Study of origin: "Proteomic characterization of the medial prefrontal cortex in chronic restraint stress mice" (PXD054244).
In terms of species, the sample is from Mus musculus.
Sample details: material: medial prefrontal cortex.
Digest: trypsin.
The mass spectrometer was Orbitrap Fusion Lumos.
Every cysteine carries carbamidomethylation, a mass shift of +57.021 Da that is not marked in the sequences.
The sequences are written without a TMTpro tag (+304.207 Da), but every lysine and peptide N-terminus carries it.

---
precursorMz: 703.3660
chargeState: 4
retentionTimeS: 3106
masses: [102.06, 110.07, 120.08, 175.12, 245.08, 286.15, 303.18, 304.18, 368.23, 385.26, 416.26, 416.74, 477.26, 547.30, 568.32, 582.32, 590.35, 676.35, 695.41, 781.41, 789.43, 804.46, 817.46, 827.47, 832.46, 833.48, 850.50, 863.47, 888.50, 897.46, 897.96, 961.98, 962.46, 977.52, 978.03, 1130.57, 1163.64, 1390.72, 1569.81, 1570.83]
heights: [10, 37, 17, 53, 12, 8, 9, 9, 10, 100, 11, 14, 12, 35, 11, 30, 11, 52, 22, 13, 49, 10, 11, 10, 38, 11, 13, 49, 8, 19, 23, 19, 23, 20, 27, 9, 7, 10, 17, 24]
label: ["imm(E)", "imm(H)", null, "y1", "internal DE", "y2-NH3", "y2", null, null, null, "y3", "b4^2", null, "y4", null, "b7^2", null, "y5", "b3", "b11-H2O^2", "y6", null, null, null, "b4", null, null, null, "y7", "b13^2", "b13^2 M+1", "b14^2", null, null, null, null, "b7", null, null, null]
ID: IYNHPPHPTMSVDEVLEMLQR
Estimated probability: 99%
PTMs: only the fixed ones
Elemental formula: C118[13C]7H197N31[15N]2O36S2
Theoretical neutral mass: 2809.4216 Da
Mass error: +4.7 ppm
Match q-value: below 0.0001
Protein: CCR4-NOT transcription complex subunit 1 (Cnot1, Q6ZQ08)
Neutral mass: 2809.435 Da